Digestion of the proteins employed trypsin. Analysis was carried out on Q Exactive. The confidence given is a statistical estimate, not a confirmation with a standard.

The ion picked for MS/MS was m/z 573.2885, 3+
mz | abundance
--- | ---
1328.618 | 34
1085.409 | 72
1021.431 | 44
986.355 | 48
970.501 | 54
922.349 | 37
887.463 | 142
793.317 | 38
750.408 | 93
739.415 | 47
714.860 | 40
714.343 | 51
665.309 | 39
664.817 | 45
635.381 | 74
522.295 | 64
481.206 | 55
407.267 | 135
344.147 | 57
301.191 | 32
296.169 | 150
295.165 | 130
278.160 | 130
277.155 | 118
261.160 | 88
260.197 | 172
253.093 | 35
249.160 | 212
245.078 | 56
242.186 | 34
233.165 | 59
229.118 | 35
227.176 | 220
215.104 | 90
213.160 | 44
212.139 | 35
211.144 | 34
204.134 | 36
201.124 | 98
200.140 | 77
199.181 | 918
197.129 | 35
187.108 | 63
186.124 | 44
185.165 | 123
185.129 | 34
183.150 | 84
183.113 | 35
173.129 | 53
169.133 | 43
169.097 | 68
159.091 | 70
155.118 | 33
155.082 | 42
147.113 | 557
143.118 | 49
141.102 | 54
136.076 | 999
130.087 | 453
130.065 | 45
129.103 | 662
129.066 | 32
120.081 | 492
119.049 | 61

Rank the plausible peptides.
1) IIVDENM(+15.99)HDIDFLK (99%)

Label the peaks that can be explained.
* 199.181 = a2
* 129.103 = y1-H2O
* 147.113 = y1
* 120.081 = imm(F)
* 130.087 = y1-NH3
* 227.176 = b2
* 260.197 = y2
* 887.463 = y7
* 407.267 = y3
* 185.165 = int(IV-CO)
* 201.124 = int(DI-CO)
* 750.408 = y6
* 215.104 = int(VD)
* 261.160 = int(FL)
* 635.381 = y5
* 522.295 = y4
* 187.108 = int(VD-CO)
* 233.165 = int(FL-CO)
* 344.147 = int(VDE)
* 245.078 = int(DE)
* 481.206 = int(HDID)
* 970.501 = y8-CH4SO
* 213.160 = int(IV)
* 204.134 = y3(2+)
* 229.118 = int(DI)
* 253.093 = int(HD)
* 1328.618 = y11-CH4SO
* 242.186 = y2-H2O

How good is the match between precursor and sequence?
Using the theoretical m/z of 573.2870, one obtains an error of +2.6 ppm.

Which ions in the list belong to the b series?
b2.